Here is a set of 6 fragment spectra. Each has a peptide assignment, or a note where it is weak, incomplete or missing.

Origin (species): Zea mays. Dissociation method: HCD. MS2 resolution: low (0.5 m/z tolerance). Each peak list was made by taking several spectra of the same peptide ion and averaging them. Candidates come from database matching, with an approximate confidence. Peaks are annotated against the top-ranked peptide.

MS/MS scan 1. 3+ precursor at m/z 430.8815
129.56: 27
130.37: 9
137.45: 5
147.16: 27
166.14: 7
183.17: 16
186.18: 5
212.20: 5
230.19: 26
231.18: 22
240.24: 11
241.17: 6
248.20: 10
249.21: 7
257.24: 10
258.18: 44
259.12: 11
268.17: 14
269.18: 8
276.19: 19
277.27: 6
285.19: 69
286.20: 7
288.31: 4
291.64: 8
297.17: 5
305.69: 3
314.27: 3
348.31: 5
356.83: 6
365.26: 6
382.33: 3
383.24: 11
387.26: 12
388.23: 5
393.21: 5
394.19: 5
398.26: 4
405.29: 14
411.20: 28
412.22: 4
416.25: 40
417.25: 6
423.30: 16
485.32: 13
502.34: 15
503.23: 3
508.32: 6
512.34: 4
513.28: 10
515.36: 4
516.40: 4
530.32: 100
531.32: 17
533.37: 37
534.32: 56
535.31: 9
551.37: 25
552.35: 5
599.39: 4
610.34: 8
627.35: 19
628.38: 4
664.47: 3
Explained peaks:
m/z 147.16: y1 +K
m/z 276.19: y2 +E
m/z 423.30: y3 +F
m/z 551.37: y4 +Q
m/z 664.47: y5 +I
m/z 285.19: b2 +FH
m/z 416.25: b3 +M
m/z 530.32: b4 +N
m/z 627.35: b5 +P
m/z 314.27: b5^2
m/z 508.32: b8^2 +IQF
m/z 258.18: y2-H2O
m/z 405.29: y3-H2O
m/z 533.37: y4-H2O
m/z 534.32: y4-NH3
m/z 398.26: b3-H2O
m/z 513.28: b4-NH3
m/z 257.24: a2
m/z 502.34: a4
m/z 417.25: b3 13C
m/z 531.32: b4 13C
m/z 535.31: y4-NH3 13C
m/z 552.35: y4 13C
m/z 628.38: b5 13C
Candidates, best first:
  FHMNPIQFEK - very high, 99%
Modified residues: none
Cleavages seen: 8 of 9

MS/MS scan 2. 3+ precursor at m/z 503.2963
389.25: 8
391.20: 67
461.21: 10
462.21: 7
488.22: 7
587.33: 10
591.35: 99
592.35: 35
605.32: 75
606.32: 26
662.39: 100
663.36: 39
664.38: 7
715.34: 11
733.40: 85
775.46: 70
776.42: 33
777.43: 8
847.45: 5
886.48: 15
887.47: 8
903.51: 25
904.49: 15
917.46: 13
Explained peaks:
m/z 591.35: y5
m/z 662.39: y6 +A
m/z 775.46: y7 +L
m/z 903.51: y8 +Q
m/z 605.32: b6
m/z 733.40: b7 +Q
m/z 917.46: b9 +LA
m/z 461.21: y4-NH3
m/z 886.48: y8-NH3
m/z 391.20: b4-H2O
m/z 488.22: b5-H2O
m/z 587.33: b6-H2O
m/z 715.34: b7-H2O
m/z 592.35: y5 13C
m/z 606.32: b6 13C
m/z 663.36: y6 13C
m/z 776.42: y7 13C
m/z 887.47: y8-NH3 13C
m/z 904.49: y8 13C
Candidates, best first:
  HGLTPVQLALGFVR - high, 90%
Modified residues: none
Cleavages seen: 4 of 13

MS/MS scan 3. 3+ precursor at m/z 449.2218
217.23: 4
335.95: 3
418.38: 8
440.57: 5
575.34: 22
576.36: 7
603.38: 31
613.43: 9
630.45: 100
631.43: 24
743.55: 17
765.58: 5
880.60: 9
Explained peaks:
m/z 630.45: y6
m/z 743.55: y7 +I
m/z 880.60: y8 +H
m/z 603.38: b6
m/z 613.43: y6-NH3
m/z 575.34: a6
m/z 631.43: y6 13C
Candidates, best first:
  GGVHDHIGGGFHR - high, 90%
Modified residues: none
Cleavages seen: 3 of 12

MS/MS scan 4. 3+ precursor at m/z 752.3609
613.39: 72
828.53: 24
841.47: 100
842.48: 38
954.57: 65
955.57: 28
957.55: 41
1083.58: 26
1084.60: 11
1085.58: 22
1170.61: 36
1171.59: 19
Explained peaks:
m/z 613.39: y5
m/z 841.47: y7 +DL
m/z 954.57: y8 +L
m/z 1083.58: y9 +E
m/z 1170.61: y10 +S
m/z 828.53: b8
m/z 957.55: b9 +E
m/z 1085.58: b10 +Q
m/z 842.48: y7 13C
m/z 955.57: y8 13C
m/z 1084.60: y9 13C
m/z 1171.59: y10 13C
Candidates, best first:
  KPGLEMATEQSELDLSYGMR - high, 90%
Modified residues: none
Cleavages seen: 7 of 19

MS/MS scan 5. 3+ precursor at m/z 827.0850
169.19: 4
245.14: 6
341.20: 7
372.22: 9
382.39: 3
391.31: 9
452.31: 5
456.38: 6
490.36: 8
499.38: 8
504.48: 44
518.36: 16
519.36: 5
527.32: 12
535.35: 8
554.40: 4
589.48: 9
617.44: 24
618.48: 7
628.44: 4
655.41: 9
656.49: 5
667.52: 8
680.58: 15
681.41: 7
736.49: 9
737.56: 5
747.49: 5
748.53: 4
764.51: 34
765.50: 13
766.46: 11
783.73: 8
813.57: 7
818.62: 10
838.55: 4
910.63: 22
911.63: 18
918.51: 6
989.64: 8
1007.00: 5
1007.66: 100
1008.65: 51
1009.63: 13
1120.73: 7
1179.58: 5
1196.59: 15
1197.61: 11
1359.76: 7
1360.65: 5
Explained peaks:
m/z 391.31: y3 +FPK
m/z 490.36: y4 +V
m/z 813.57: y7 +SVH
m/z 910.63: y8 +P
m/z 1007.66: y9 +P
m/z 504.48: y9^2
m/z 1120.73: y10 +L
m/z 341.20: b4
m/z 527.32: b5 +W
m/z 655.41: b6 +Q
m/z 1196.59: b11
m/z 1359.76: b12 +Y
m/z 680.58: b12^2
m/z 989.64: y9-H2O
m/z 1179.58: b11-NH3
m/z 499.38: a5
m/z 656.49: b6 13C
m/z 1008.65: y9 13C
m/z 1197.61: b11 13C
m/z 1360.65: b12 13C
Candidates, best first:
  GPEGWQAVQENYLPPSVHVFPK - high, 90%
Modified residues: none
Cleavages seen: 10 of 21

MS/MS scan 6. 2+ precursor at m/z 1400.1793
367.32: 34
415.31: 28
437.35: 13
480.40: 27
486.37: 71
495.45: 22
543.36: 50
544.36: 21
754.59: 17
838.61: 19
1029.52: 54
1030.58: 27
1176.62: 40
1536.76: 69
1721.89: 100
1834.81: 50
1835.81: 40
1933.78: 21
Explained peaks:
m/z 1029.52: y9
m/z 1176.62: y10 +F
m/z 1536.76: y13 +AC(cam)E
m/z 1721.89: y15 +GQ
m/z 1834.81: y16 +I
m/z 1933.78: y17 +V
m/z 838.61: a9
m/z 1030.58: y9 13C
m/z 1835.81: y16 13C
Candidates, best first:
  IMILGAGPIVIGQAC(cam)EFDYSGTQAC(cam)K - low, 60%